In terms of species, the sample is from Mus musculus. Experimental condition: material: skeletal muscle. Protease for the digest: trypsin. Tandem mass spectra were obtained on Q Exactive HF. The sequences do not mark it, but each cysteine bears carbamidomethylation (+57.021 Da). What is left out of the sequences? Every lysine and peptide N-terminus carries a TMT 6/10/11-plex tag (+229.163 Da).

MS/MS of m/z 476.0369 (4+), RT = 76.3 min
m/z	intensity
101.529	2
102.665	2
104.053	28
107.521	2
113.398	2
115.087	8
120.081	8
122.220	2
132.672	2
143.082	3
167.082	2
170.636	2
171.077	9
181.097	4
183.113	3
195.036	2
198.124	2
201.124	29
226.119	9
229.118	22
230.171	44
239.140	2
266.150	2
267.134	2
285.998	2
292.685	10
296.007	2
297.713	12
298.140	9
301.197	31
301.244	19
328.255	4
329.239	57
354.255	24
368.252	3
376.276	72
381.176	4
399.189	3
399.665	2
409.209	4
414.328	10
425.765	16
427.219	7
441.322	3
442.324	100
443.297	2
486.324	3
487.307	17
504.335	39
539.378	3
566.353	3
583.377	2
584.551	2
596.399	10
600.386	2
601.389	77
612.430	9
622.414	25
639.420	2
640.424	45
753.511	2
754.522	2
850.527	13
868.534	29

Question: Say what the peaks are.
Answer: 104.053 = immonium M | 183.113 = internal LS-18 | 198.124 = internal PQ-28 | 201.124 = internal LS | 226.119 = internal PQ | 229.118 = internal ID | 230.171 = tag ion | 292.685 = y3-17^2+ | 301.197 = y3^2+ | 301.244 = a1 | 329.239 = b1 | 376.276 = y1 | 414.328 = a2 | 427.219 = internal PTID | 442.324 = b2 | 486.324 = y2-18 | 487.307 = y2-17 | 504.335 = y2 | 539.378 = b3 | 583.377 = y3-18 | 601.389 = y3 | 612.430 = a4 | 622.414 = b4-18 | 640.424 = b4 | 753.511 = b5 | 850.527 = b6-18 | 868.534 = b6

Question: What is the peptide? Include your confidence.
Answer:
* VLPTIDLSTMPQK [confident, 99%]

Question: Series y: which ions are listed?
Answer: y1, y2 and y3.